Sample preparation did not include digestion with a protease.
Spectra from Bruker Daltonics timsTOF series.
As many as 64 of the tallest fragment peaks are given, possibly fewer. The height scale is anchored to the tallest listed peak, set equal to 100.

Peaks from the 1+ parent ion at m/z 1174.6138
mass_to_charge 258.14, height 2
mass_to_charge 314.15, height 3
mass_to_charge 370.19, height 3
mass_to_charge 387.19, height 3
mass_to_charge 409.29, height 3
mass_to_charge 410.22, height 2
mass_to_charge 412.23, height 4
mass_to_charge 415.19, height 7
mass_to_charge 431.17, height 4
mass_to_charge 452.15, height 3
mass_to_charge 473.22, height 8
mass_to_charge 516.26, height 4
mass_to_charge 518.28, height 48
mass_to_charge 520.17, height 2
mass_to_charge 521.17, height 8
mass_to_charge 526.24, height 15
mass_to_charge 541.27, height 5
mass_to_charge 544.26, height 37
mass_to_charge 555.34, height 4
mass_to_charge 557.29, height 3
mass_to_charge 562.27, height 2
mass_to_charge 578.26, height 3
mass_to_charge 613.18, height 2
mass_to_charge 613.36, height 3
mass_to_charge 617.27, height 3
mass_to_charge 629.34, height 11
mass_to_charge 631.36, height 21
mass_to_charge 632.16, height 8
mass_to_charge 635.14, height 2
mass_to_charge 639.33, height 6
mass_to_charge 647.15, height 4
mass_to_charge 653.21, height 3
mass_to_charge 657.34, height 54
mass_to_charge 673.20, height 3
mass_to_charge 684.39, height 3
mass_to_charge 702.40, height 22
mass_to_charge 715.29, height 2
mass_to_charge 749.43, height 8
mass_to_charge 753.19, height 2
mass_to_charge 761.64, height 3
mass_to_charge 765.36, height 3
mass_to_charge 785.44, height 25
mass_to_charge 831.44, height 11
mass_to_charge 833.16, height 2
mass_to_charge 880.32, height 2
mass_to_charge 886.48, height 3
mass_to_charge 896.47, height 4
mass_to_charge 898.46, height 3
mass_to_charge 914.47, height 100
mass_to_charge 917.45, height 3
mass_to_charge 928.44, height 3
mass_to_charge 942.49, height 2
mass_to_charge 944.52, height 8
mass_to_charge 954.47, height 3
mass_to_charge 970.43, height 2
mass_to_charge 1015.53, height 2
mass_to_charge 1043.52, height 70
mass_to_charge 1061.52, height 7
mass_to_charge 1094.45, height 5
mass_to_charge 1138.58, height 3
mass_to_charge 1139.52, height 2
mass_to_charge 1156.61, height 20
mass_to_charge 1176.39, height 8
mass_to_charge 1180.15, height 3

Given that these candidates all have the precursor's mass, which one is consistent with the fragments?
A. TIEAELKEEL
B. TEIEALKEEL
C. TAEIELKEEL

TEIEALKEEL (B).

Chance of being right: 0.99
Marked peaks:
258.14: int KE
387.19: int KEE
473.22: b4
516.26: a5
518.28: y4
526.24: b5-H2O
544.26: b5
613.36: y5-H2O
629.34: a6
631.36: y5
639.33: b6-H2O
657.34: b6
684.39: y6-H2O
702.40: y6
785.44: b7
831.44: y7
886.48: a8
896.47: b8-H2O
914.47: b8
944.52: y8
1015.53: a9
1043.52: b9
1156.61: precursor-H2O